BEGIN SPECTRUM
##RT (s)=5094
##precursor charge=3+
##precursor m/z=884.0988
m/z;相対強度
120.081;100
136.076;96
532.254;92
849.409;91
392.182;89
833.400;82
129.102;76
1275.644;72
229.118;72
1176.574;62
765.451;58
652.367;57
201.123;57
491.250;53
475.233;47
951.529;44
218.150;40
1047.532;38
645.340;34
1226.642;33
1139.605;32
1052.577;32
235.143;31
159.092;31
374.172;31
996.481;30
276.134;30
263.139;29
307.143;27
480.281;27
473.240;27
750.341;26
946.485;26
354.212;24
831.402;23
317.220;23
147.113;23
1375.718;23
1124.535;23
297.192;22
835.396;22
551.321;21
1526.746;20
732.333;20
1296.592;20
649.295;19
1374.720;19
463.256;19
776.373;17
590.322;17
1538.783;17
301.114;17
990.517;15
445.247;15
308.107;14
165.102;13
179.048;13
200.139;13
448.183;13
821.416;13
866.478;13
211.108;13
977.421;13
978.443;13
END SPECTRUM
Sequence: KNDGSFTVFQGDQSSTWLTAYVAK
Reliability: 99%
Other contenders: nothing close
Elemental formula: C119H176N30O39
Monoisotopic mass: 2649.2711 Da
Mass error: +1.3 ppm
Bonds covered: 17 of 23
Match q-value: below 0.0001
Protein match: Complement C3 (LOC127354389, A0A8C4HN87)
Position in protein: 1045-1068
Taxon: Dicentrarchus labrax
Fragment assignments:
| m/z | ion |
|---|---|
| 120.081 | immonium F |
| 136.076 | immonium Y |
| 849.409 | b8 |
| 129.102 | y1-H2O |
| 765.451 | y7 |
| 652.367 | y6 |
| 201.123 | y2-NH3 |
| 951.529 | y8 |
| 218.150 | y2 |
| 1226.642 | y11 |
| 1139.605 | y10 |
| 1052.577 | y9 |
| 235.143 | int YV-CO |
| 159.092 | immonium W |
| 996.481 | b9 |
| 276.134 | int FQ |
| 263.139 | int YV |
| 480.281 | y4 |
| 750.341 | b7 |
| 831.402 | b8-H2O |
| 317.220 | y3 |
| 147.113 | y1 |
| 1124.535 | b10 |
| 551.321 | y5 |
| 1526.746 | y14 |
| 732.333 | b7-H2O |
| 1296.592 | b12 |
| 649.295 | b6 |
| 463.256 | y4-NH3 |
| 301.114 | int QGD |
| 200.139 | y2-H2O |
| 448.183 | int FQGD |
| 821.416 | a8 |
Further peaks fit a co-eluting peptide: EVYVVETLGMIGPAKC(+57.02), charge 2, m/z 883.45; its peaks: y1 179.048, b2 229.118, y2 307.143, b3 392.182, y4 475.233, b4 491.250, y5 532.254, b5 590.322, y6 645.340, y8 833.400, y9 946.485, b9 990.517, y10 1047.532, y11 1176.574, y12 1275.644, y13 1374.720

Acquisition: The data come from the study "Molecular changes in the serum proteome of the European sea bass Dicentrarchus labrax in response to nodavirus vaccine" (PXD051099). Sample species: Dicentrarchus labrax. The sample: material: blood serum. The digesting enzyme was trypsin. MS instrument: Orbitrap Exploris 480.